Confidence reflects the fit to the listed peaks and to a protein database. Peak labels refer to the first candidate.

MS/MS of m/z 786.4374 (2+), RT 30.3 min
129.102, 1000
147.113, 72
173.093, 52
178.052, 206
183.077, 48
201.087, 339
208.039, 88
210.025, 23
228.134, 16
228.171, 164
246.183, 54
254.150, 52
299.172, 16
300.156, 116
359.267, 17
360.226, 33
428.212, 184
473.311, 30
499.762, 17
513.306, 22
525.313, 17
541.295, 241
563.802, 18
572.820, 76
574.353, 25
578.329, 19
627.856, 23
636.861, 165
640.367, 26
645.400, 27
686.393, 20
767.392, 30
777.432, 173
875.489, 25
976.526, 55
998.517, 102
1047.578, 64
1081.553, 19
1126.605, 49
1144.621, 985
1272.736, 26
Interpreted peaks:
| m/z | ion |
|---|---|
| 129.102 | y1-H2O |
| 147.113 | y1 |
| 173.093 | a2 |
| 183.077 | b2-H2O |
| 201.087 | b2 |
| 228.134 | internal-LN |
| 228.171 | y2-H2O |
| 246.183 | y2 |
| 300.156 | b3 |
| 360.226 | y3 |
| 473.311 | y4 |
| 499.762 | b10^2 |
| 525.313 | b5 |
| 563.802 | y11-H2O^2 |
| 572.820 | y11^2 |
| 574.353 | y5 |
| 578.329 | b6-H2O |
| 627.856 | y12-H2O^2 |
| 636.861 | y12^2 |
| 645.400 | y6 |
| 686.393 | y13^2 |
| 777.432 | precursor-H2O^2 |
| 875.489 | y8 |
| 976.526 | y9 |
| 998.517 | b10 |
| 1047.578 | y10 |
| 1081.553 | b11-H2O |
| 1126.605 | y11-H2O |
| 1144.621 | y11 |
| 1272.736 | y12 |
Interpretation: EAVKPATTEATLNVK - 0.99
Modifications: none; Chemical formula: C68H118N18O24; Monoisotopic mass: 1570.8566 Da; Error: +2.3 ppm; Cleavages seen: 12 of 14; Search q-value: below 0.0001; Species: Amycolatopsis mediterranei; Precursor neutral mass: 1570.860 Da; Residues whose order the peaks leave open: E1-A2, T8-E9

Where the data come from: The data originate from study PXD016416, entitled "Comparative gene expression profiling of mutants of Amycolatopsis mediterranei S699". The sample was taken from Amycolatopsis mediterranei S699. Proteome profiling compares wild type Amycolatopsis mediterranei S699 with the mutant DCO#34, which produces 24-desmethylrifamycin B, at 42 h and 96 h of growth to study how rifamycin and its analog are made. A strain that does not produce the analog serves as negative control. Experimental condition: material: cells. Digested with trypsin. Instrument | Q Exactive.